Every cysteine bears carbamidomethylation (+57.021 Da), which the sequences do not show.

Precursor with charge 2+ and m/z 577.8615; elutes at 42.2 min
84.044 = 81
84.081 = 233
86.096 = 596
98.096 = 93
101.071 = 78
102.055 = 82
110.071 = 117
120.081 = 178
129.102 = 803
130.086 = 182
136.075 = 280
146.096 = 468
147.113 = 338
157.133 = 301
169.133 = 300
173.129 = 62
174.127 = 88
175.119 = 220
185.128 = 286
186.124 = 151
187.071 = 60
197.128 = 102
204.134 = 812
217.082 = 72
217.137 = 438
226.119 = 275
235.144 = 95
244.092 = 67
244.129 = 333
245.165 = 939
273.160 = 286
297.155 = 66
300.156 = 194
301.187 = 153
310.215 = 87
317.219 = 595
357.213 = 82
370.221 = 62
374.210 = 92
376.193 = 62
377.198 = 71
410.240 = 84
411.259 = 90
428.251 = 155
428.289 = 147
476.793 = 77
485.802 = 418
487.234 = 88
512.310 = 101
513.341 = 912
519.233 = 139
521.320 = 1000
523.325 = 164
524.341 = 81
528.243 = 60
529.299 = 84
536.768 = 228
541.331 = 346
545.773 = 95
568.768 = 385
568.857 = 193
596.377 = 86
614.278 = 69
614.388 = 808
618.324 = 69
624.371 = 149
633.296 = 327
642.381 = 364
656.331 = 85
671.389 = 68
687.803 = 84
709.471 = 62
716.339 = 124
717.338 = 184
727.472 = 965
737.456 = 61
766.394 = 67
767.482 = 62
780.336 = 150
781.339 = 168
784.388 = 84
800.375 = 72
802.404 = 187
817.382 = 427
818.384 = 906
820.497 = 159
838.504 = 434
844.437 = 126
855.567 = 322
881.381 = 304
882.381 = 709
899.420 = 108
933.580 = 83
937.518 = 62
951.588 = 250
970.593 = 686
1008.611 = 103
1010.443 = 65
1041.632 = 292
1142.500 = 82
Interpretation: IADKLTPVLGK 99%
Matched intensity: 58%; Bonds covered: 10 of 10; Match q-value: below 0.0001; Source protein: Ribosomal L1p/L10e family protein (TGME49_314750, A0A125YLK2); Position in protein: 239-249; Organism: Toxoplasma gondii; Residues the ladder does not order: none
Annotation: 521.320 y10(2+) | 727.472 y7 | 513.341 y5 | 204.134 y2 | 614.388 y6 | 129.102 y1-H2O | 970.593 y9 | 86.096 Imm-L/I | 317.219 y3 | 838.504 b8 | 485.802 y9(2+) | 642.381 b6 | 541.331 b5 | 147.113 y1 | 244.129 internal-DK | 855.567 y8 | 157.133 a2 | 169.133 internal-PV-CO | 1041.632 y10 | 185.128 b2 | 951.588 b9 | 84.081 Imm-K-NH3 | 300.156 b3 | 568.857 prec-H2O(2+) | 130.086 y1-NH3 | 523.325 b5-H2O | 820.497 b8-H2O | 428.251 b4 | 186.124 y2-H2O | 624.371 b6-H2O | 428.289 y8(2+) | 1008.611 b10 | 197.128 internal-PV | 512.310 y10-H2O(2+) | 411.259 internal-LTPV | 310.215 internal-PVL | 596.377 y6-H2O | 410.240 b4-H2O | 933.580 b9-H2O | 357.213 internal-DKL | 476.793 y9-H2O(2+) | 370.221 b7(2+) | 187.071 internal-AD

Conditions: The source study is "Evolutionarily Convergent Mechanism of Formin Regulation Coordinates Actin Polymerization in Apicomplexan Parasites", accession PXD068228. The material is from Toxoplasma gondii ME49. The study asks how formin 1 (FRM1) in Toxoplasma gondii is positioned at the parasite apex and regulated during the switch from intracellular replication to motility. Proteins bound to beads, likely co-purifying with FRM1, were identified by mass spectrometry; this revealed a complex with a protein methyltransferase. Sample details: strain: ME49; extract: in-gel tryptic digest. Proteolysis was carried out with trypsin. Data were collected on Orbitrap Eclipse.